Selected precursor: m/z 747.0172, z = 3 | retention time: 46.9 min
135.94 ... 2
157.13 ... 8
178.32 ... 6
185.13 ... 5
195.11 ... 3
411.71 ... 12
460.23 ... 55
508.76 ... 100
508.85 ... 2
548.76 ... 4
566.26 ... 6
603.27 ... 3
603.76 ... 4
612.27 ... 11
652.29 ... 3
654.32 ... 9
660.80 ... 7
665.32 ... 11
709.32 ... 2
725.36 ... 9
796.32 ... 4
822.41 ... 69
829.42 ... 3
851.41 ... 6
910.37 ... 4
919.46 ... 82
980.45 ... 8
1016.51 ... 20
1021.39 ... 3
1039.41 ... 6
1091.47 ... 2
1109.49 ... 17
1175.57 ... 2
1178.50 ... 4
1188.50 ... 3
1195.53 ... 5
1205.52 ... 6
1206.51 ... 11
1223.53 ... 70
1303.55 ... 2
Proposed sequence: ALEN[Deamidated]HVWEENPPPAGSATYR, 95%
Mods: deamidation on N4; Precursor mass error: -2.0 ppm; Matched intensity: 92%; Backbone bonds with an ion: 11 of 19; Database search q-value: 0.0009; Precursor neutral mass: 2238.030 Da
Fragment ions: 654.32 -> y6+ | 725.36 -> y7+ | 822.41 -> y8+ | 411.71 -> y8++ | 919.46 -> y9+ | 460.23 -> y9++ | 1016.51 -> y10+ | 508.76 -> y10++ | 185.13 -> b2+ | 566.26 -> b5+ | 665.32 -> b6+ | 851.41 -> b7+ | 980.45 -> b8+ | 1109.49 -> b9+ | 1223.53 -> b10+ | 612.27 -> b10++ | 660.80 -> b11++ | 709.32 -> b12++ | 1091.47 -> b9-H2O+ | 1205.52 -> b10-H2O+ | 1206.51 -> b10-NH3+ | 603.27 -> b10-H2O++ | 603.76 -> b10-NH3++ | 1303.55 -> b11-NH3+ | 157.13 -> a2+ | 1195.53 -> a10+ | 195.11 -> internal PP

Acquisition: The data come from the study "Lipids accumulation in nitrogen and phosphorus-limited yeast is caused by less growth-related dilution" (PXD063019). The study covers Yarrowia lipolytica and Rhodotorula toruloides. Experimental condition: strain: IFO0880; material: cells; method: label-free data-dependent acquisition, Orbitrap Fusion Lumos. Digestion was done with trypsin. Fragmentation method: HCD.